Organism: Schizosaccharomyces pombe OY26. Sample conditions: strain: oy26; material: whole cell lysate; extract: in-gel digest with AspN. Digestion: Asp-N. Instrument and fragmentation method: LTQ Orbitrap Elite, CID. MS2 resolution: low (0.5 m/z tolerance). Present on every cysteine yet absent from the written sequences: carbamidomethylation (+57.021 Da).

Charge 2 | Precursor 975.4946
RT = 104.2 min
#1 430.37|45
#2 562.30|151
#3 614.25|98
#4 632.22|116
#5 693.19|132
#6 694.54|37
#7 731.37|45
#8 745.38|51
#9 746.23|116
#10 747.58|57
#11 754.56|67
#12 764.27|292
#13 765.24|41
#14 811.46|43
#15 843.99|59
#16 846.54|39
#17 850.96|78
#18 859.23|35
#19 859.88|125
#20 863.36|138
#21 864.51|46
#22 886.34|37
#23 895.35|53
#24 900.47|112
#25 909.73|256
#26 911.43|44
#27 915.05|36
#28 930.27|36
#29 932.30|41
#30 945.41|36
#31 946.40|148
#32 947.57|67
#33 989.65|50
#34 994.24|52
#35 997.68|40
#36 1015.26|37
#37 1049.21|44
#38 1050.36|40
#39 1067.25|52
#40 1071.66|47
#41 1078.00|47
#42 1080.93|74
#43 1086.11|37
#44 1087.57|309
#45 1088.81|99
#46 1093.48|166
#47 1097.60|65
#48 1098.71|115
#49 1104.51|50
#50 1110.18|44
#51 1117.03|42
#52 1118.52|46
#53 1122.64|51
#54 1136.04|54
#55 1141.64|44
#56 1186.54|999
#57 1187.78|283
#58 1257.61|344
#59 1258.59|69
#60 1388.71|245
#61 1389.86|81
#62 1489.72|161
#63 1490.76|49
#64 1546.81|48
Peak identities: 1186.54 b10 | 1257.61 b11 | 1087.57 b9 | 764.27 y8 | 1388.71 b12 | 1489.72 b13 | 562.30 y6 | 946.40 a8 | 863.36 y9 | 693.19 y7 | 859.88 b16(2+) | 746.23 y8-H2O | 900.47 b17-H2O(2+) | 1389.86 b12 13C | 1258.59 b11 13C | 1490.76 b13 13C | 1546.81 b14 | 864.51 y9 13C | 811.46 b7 | 765.24 y8 13C
Sequence: DILQQRGYLVAMTGDGVN, almost certain, 99%
Modified residues: none
Elemental formula: C83H136N24O28S
Calculated mass: 1948.9677 Da
Precursor error: +3.6 ppm
Backbone bonds with an ion: 8 of 17
Measured neutral mass: 1948.975 Da
Residues whose order the peaks leave open: D1-G7, Y8-L9, D15-G16, V17-N18